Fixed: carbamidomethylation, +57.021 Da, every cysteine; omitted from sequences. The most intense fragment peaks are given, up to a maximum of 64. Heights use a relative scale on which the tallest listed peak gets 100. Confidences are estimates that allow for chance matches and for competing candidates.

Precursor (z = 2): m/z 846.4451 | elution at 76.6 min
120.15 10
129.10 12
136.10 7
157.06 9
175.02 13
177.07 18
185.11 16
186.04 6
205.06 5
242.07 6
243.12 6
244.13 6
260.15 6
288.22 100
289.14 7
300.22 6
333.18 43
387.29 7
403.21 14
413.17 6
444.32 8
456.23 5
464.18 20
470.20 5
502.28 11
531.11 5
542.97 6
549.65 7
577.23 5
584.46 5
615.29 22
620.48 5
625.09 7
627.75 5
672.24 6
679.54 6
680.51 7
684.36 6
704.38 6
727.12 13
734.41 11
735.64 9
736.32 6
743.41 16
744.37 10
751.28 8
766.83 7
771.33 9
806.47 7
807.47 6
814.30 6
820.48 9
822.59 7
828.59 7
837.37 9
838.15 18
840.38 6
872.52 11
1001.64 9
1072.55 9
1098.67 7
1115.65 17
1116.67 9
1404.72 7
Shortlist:
- GFQMINEEKLVDLR: 0.99
Modified residues: none
Precursor mass error: +2.6 ppm
Bond coverage: 12 of 13
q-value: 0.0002
Neutral mass: 1690.876 Da
Order not fixed by the main ion series: G1-F2
Fragment ions:
immonium F	120.15
y1-H2O	157.06
y1	175.02
a2	177.07
b2	205.06
y2	288.22
b3	333.18
y3	403.21
b4	464.18
y4	502.28
b5	577.23
y5	615.29
y11^2+	680.51
y6	743.41
b7	820.48
precursor-H2O^2+	837.37
y7	872.52
y8	1001.64
y9-NH3	1098.67
y9	1115.65
y9 isotope	1116.67
b12	1404.72

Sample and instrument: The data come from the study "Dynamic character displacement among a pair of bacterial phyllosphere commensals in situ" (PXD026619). The study's record names Rhizobium sp. Leaf68 and Sphingomonas sp. Leaf257. The sample was digested using trypsin. Acquired on Orbitrap Fusion with HCD. Fragments were measured at unit resolution, so match them within 0.5 m/z.